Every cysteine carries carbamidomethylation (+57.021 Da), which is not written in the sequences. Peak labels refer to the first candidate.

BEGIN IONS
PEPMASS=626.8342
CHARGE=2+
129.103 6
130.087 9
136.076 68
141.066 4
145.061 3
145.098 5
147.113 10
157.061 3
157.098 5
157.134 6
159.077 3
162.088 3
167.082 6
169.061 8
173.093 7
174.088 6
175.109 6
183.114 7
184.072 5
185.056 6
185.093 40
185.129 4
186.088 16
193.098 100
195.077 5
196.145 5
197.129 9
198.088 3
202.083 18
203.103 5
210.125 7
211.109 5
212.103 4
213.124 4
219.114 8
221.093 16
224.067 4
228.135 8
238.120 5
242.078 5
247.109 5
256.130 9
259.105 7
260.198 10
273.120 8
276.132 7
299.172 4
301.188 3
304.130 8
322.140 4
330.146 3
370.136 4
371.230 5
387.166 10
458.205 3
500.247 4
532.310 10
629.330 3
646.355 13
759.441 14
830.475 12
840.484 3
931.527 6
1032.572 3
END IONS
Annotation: y1 +K = 147.113, y2 +L = 260.198, y5 +SGQ = 532.310, y6 +N = 646.355, y7 +L = 759.441, y8 +A = 830.475, y9 +T = 931.527, y10 +T = 1032.572, b2 +GY = 221.093, b3 +T = 322.140, y1-H2O = 129.103, y1-NH3 = 130.087, y3-NH3 = 371.230, y6-NH3 = 629.330, b3-H2O = 304.130, a2 = 193.098, int(SG) = 145.061, int(TA-CO) = 145.098, int(AL-CO) = 157.134, int(TA) = 173.093, int(NS-CO) = 174.088, int(TT-CO) = 175.109, int(NS-H2O) = 184.072, int(TT-H2O) = 185.093, int(AL) = 185.129, int(GQ) = 186.088, int(NS) = 202.083, int(TT) = 203.103, int(LN) = 228.135, int(NSG) = 259.105, int(SGQ) = 273.120, int(ALN) = 299.172, int(NSGQ) = 387.166, Y immonium = 136.076
Proposed peptides:
1. GYTTALNSGQLK, 99%
Theoretical neutral mass: 1251.6459 Da
Bonds covered: 8 of 11
Source protein: Uncharacterized protein (MGAL_10B089157, A0A8B6EGA7)
Position in protein: 226-237
Observed mass: 1251.654 Da

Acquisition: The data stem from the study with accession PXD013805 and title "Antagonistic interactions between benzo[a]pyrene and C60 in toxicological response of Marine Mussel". Sample organism: Mytilus galloprovincialis. The sample: material: digestive gland. Proteolysis: trypsin. Source instrument: LTQ Orbitrap Velos.